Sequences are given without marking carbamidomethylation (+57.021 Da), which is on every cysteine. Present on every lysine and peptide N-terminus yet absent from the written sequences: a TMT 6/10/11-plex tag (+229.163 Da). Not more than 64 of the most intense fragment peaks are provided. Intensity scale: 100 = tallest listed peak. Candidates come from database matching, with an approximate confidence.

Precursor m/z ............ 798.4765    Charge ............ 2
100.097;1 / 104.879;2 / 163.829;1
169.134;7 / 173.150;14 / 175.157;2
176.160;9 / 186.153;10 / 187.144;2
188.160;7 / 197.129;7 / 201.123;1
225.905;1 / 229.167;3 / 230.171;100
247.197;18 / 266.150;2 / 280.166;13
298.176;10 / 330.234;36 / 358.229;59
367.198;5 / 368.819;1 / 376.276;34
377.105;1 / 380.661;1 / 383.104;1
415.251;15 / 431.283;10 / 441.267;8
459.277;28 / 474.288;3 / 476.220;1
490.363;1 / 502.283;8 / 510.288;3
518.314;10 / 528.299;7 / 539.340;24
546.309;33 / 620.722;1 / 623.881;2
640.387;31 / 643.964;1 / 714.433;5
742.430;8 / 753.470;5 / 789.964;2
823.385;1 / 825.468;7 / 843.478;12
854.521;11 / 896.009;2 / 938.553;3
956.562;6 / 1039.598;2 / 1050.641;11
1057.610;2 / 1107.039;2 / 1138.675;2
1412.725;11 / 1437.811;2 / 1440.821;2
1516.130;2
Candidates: {"QTSPVTITYK": 0.99}
Calculated mass: 1594.9336 Da | Mass error: +3.0 ppm | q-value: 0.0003 | Precursor neutral mass: 1594.938 Da
Peak labels:
169.13,internal PV-CO
197.13,internal PV
201.12,internal VT
230.17,whole tag
280.17,internal PVT-H2O
298.18,internal PVT
330.23,a1
358.23,b1
376.28,y1
431.28,a2
441.27,b2-H2O
459.28,b2
518.31,a3
528.30,b3-H2O
539.34,y2
546.31,b3
640.39,y3
714.43,a5
742.43,b5
753.47,y4
789.96,precursor-NH3 2+
825.47,b6-H2O
843.48,b6
854.52,y5
938.55,b7-H2O
956.56,b7
1039.60,b8-H2O
1050.64,y7
1057.61,b8

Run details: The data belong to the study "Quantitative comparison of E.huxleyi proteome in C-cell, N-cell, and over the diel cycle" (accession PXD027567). Sample organism: Emiliania huxleyi. Peptides were produced with trypsin as the protease. Acquisition: HCD on Q Exactive HF.